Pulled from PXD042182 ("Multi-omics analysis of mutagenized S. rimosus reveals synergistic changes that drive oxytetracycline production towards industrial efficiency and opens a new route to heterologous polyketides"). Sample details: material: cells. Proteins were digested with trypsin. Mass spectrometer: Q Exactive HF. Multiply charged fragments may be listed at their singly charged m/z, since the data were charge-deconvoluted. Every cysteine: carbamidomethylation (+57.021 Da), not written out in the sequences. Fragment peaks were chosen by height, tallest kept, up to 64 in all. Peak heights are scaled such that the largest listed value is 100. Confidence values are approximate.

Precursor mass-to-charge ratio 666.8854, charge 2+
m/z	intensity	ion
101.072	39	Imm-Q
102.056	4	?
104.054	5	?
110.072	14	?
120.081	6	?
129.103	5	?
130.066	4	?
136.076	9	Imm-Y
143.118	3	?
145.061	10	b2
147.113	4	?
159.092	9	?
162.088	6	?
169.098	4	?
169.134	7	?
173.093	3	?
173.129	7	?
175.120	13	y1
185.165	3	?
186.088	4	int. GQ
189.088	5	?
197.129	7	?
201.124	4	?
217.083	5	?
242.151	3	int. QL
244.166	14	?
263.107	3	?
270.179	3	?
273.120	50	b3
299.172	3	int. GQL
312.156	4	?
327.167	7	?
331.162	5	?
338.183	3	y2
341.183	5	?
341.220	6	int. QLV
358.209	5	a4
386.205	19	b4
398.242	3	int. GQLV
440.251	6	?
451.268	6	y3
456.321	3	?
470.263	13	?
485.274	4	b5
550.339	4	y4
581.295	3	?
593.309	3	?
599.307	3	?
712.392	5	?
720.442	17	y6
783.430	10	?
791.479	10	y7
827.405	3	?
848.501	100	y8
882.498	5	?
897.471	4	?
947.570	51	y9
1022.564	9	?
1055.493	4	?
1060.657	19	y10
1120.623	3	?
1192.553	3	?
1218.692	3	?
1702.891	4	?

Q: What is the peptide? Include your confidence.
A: SGQLVGAGLVLYR (secure)